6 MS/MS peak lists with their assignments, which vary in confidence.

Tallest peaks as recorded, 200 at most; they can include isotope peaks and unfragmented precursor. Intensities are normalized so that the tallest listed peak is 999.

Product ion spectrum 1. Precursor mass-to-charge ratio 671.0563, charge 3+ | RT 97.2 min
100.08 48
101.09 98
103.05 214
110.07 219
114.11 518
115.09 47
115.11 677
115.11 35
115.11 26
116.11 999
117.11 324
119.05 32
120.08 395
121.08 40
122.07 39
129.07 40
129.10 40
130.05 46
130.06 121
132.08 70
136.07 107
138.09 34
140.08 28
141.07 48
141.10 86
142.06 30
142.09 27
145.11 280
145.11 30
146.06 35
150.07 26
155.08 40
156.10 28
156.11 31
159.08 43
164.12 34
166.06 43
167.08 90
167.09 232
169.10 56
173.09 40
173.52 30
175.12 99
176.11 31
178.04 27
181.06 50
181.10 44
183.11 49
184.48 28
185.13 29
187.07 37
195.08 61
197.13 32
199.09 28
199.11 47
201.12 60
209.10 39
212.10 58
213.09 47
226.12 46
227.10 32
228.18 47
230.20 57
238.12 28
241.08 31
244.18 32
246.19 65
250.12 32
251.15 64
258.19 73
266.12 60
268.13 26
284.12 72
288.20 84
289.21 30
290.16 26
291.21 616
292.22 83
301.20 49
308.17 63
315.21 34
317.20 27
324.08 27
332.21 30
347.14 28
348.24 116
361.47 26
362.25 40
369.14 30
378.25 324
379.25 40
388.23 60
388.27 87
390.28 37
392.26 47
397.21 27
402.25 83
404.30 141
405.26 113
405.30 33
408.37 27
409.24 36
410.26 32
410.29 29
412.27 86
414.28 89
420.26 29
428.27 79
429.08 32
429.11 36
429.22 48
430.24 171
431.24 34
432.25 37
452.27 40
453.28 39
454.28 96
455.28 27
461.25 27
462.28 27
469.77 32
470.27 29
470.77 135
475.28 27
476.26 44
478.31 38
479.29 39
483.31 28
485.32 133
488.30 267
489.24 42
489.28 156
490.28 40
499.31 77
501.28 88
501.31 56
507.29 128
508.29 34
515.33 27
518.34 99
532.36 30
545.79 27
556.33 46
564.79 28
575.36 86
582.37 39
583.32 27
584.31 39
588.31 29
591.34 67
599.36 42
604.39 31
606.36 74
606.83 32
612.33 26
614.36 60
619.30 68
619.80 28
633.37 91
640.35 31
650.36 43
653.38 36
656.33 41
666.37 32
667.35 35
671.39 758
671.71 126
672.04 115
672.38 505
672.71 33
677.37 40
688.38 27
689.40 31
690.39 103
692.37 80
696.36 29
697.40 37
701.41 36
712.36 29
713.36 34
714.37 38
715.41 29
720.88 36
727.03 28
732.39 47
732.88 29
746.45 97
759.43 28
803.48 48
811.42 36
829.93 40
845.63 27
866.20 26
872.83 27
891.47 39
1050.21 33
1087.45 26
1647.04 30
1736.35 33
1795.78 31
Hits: unknown

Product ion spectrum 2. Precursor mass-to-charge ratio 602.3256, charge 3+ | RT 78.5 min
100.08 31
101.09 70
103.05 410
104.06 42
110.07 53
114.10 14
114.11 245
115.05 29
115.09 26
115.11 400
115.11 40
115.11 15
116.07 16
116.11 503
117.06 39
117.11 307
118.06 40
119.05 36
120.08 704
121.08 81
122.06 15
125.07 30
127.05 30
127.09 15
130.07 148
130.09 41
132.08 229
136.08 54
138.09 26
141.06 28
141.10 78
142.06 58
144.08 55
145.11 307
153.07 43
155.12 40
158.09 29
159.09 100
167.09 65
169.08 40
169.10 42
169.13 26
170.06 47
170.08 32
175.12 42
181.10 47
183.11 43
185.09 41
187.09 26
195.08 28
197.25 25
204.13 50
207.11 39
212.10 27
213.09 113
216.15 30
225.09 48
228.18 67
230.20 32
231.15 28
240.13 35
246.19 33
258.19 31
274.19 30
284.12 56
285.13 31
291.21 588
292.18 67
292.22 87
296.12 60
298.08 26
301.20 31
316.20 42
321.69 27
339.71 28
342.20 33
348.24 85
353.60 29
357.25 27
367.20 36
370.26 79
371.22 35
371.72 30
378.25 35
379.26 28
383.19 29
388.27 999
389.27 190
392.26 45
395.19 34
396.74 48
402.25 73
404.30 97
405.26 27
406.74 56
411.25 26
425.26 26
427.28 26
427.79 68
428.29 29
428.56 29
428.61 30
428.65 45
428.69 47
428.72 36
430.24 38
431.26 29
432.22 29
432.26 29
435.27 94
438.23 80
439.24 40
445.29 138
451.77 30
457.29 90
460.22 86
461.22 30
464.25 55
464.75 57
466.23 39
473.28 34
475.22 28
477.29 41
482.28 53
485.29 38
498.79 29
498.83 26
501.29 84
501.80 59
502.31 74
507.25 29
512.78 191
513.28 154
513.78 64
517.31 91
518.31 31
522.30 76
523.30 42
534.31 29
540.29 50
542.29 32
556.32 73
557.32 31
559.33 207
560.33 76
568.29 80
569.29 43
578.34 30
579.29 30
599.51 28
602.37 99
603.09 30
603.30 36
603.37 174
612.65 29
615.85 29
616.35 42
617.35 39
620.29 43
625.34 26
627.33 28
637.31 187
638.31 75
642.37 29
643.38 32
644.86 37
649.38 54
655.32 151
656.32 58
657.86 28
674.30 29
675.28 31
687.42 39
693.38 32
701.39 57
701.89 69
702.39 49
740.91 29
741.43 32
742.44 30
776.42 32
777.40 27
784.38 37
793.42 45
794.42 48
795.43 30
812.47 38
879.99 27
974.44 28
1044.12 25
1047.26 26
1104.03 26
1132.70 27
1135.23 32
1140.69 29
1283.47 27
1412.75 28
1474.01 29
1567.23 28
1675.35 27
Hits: unknown

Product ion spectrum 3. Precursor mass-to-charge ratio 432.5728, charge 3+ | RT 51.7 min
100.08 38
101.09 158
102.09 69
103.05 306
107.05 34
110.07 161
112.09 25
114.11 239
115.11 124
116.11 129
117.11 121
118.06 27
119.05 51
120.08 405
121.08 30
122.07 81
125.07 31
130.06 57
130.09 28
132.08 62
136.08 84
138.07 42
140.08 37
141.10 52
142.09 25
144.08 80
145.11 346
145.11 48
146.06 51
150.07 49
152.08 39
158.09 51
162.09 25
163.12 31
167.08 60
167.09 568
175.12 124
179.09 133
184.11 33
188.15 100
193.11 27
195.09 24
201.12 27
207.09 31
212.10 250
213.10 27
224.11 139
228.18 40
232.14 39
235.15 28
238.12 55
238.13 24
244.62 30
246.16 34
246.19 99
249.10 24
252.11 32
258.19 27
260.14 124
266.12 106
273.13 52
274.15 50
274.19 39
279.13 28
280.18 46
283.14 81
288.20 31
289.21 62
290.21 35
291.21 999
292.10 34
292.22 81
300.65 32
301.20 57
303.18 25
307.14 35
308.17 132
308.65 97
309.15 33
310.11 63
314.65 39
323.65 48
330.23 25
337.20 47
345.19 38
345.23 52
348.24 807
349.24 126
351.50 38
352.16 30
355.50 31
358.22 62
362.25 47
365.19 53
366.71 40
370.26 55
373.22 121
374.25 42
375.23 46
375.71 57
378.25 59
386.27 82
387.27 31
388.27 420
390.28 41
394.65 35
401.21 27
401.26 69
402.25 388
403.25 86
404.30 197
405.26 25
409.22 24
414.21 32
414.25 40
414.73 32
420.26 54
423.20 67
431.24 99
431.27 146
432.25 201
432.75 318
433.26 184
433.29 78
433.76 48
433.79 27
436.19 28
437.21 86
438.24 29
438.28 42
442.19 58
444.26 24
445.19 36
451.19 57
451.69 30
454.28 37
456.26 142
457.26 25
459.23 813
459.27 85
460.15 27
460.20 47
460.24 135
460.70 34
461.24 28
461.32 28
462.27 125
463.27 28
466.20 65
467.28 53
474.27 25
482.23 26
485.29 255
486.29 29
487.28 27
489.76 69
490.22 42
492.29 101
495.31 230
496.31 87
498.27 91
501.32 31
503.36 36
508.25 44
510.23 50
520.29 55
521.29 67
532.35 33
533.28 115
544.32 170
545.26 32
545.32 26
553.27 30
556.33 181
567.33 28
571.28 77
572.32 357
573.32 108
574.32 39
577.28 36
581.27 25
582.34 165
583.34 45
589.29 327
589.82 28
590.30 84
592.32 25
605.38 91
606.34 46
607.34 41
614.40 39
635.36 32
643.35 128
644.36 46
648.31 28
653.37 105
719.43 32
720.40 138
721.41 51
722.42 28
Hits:
- (itraq4)-EANLAASFGK(itraq4) (strong)
Calculated mass: 1294.7125 Da
Source protein: Dihydrolipoyl dehydrogenase, mitochondrial (DLD, P09622)
Order taken from the database: none
Matched peaks: reporter ion (114.11), reporter ion (115.11), reporter ion (116.11), reporter ion (117.11), imm F (120.08), imm F M+1 (121.08), whole tag (145.11), a1 (246.16), b1 (274.15), y1-NH3 (274.19), y1 (291.21), y1 M+1 (292.22), y2-H2O (330.23), b2 (345.19), y2 (348.24), y2 M+1 (349.24), b3 (459.23), y3 (495.31), y3 M+1 (496.31), a4 (544.32), a4 M+1 (545.32), b4 (572.32), b4 M+1 (573.32), b4 M+2 (574.32), y4 (582.34), y4 M+1 (583.34), y5-H2O (635.36), b5 (643.35), b5 M+1 (644.36), y5 (653.37)

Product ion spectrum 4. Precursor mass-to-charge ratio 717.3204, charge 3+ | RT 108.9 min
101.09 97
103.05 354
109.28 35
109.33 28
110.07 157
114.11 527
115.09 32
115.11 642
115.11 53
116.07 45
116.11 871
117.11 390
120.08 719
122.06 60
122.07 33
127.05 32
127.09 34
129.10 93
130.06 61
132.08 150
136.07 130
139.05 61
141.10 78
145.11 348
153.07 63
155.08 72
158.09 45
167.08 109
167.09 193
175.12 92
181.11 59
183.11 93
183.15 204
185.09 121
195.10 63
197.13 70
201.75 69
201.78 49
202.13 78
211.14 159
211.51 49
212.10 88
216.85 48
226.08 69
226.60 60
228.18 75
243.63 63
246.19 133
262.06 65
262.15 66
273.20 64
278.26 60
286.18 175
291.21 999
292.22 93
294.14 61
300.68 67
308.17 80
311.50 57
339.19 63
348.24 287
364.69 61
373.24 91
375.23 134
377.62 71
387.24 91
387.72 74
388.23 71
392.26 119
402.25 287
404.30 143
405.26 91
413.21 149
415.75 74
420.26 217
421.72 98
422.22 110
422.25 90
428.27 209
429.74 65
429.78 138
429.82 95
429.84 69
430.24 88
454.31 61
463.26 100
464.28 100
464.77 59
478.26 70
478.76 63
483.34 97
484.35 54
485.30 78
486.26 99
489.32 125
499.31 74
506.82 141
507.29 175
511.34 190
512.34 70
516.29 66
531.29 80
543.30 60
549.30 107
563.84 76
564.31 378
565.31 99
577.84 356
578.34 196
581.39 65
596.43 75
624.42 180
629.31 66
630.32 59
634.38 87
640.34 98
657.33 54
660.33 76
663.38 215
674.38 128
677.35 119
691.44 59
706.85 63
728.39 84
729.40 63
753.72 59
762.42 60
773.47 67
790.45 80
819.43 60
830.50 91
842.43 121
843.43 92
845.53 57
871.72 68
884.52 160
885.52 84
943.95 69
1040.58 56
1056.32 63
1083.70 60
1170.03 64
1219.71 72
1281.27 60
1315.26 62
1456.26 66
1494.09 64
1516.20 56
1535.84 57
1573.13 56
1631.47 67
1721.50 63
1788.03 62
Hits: none found

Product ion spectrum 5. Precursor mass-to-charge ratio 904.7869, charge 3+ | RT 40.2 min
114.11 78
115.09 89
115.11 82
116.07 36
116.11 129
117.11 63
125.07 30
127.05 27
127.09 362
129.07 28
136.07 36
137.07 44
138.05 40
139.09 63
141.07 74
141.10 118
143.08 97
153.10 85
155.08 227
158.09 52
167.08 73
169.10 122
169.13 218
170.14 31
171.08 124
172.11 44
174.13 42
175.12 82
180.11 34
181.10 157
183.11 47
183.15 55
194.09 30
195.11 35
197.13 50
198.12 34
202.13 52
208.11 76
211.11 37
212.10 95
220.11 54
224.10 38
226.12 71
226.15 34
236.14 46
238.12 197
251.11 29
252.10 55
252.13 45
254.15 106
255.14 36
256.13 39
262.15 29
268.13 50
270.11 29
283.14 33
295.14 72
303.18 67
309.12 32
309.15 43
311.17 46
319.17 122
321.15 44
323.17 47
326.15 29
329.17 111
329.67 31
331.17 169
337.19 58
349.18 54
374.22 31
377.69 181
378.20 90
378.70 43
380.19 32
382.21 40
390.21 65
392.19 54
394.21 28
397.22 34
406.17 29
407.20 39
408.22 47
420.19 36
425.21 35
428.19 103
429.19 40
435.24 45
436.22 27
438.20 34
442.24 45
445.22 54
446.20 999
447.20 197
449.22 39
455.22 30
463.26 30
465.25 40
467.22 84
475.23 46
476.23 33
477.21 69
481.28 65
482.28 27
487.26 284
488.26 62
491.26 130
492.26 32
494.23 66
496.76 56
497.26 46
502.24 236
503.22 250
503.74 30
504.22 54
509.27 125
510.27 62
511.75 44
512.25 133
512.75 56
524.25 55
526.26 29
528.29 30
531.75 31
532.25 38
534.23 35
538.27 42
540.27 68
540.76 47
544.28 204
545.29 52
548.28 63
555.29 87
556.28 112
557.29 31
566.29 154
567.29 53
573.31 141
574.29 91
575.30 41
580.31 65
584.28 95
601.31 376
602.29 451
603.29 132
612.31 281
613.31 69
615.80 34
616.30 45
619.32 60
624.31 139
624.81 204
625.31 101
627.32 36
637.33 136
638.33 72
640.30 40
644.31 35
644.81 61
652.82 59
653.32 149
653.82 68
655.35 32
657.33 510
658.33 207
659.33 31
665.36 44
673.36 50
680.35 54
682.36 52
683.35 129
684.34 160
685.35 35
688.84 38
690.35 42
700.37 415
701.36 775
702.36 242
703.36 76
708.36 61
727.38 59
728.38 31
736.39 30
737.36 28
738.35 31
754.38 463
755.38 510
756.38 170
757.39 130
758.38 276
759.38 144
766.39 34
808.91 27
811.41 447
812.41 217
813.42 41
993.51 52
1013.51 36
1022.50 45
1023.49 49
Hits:
- (itraq4)-M(ox)ATHRLVMVRHGESTWNQENR (very weak)
- (ac)-QNSVSVPPK(itraq4)DEGESNIPSGTIQSR (very weak)
Different peptides fit this precursor.
Matched peaks (top candidate): reporter ion (114.11), reporter ion (115.11), reporter ion (116.11), reporter ion (117.11), y1-NH3 (158.09), y1 (175.12)

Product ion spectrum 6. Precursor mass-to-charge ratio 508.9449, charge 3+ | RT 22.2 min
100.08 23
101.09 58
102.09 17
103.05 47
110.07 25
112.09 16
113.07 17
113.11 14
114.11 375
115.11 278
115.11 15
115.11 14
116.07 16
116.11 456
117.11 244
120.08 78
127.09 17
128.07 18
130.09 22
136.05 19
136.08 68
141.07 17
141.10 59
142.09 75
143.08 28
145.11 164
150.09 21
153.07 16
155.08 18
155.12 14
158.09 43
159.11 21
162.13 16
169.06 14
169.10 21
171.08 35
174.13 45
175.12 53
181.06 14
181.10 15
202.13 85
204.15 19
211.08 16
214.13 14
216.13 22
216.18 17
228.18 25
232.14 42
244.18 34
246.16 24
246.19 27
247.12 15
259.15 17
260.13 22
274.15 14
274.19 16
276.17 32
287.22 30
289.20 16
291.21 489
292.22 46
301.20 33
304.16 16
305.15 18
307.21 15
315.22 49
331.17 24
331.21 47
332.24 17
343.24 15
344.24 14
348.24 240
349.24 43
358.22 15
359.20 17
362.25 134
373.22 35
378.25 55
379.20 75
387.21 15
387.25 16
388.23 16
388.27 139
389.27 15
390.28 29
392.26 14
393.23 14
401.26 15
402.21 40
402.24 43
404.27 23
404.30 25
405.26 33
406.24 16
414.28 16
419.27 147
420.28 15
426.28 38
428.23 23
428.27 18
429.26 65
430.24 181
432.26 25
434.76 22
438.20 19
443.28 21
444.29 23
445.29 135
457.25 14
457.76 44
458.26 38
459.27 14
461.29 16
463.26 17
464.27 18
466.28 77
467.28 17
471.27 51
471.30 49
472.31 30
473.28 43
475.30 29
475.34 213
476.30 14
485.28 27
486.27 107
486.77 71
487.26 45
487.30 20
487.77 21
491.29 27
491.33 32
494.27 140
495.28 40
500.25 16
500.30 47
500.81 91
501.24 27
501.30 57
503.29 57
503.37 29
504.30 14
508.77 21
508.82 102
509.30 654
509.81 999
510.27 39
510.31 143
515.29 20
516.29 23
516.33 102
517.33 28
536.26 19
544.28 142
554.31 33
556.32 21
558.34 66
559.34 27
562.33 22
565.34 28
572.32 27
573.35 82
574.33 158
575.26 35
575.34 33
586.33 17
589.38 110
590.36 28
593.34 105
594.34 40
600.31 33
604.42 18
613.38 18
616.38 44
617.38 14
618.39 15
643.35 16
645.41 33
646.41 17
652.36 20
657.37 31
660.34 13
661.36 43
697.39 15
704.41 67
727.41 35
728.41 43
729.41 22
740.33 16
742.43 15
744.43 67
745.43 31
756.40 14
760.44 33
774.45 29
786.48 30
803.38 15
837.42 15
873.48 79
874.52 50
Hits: unassigned

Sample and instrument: organism=Homo sapiens. Protease: trypsin. Mass spectrometer: LTQ Orbitrap. Fragmentation method: HCD.